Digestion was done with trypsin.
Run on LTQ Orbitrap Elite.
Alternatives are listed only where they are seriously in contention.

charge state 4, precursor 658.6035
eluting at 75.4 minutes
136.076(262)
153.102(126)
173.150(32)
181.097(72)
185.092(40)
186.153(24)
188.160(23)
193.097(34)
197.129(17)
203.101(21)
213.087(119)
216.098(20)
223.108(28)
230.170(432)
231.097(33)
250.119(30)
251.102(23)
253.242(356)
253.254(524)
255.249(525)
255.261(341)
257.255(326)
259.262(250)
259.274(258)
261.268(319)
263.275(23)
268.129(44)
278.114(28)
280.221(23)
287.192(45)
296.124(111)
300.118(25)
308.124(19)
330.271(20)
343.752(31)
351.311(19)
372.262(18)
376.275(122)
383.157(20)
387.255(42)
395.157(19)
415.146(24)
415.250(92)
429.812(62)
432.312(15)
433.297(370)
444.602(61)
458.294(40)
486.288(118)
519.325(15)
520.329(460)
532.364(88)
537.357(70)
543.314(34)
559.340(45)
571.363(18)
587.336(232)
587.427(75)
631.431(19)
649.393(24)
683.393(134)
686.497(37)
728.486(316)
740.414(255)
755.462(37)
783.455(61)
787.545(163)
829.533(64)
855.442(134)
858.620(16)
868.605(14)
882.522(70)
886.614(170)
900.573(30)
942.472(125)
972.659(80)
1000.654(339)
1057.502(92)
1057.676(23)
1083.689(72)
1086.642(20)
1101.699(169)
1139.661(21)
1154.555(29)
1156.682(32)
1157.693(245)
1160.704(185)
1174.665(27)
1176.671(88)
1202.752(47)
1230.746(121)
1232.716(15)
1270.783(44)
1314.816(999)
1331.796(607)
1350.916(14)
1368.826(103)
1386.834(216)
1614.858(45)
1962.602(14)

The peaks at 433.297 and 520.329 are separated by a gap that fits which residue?
Gap of 87.032 observed, consistent with residue mass 87.032 for serine (S).

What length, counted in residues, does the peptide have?
Number of residues: 18.

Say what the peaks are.
m/z 376.275: y1
m/z 433.297: y2
m/z 520.329: y3
m/z 683.393: y4
m/z 740.414: y5
m/z 587.427: b1
m/z 686.497: b2
m/z 343.752: b2++
m/z 787.545: b3
m/z 886.614: b4
m/z 1000.654: b5
m/z 1101.699: b6
m/z 1230.746: b7
m/z 868.605: b4-H2O
m/z 1083.689: b6-H2O
m/z 858.620: a4
m/z 972.659: a5
m/z 1202.752: a7
m/z 300.118: int PDS
m/z 308.124: int GYS
m/z 136.076: imm(Y)
m/z 230.170: intact tag

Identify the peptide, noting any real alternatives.
(+229.16)-K(+229.16)VTVNTEM(+15.99)TPDSNGYSGK(+229.16) (99%)
Likely also present: (+229.16)-GQATPVVGK(+229.16), charge 2, m/z 657.91; its peaks: b2 415.250, b3 486.288, y3 532.364, b4 587.336, y4 631.431, y5 728.486, b6 783.455, y6 829.533, b7 882.522, y7 900.573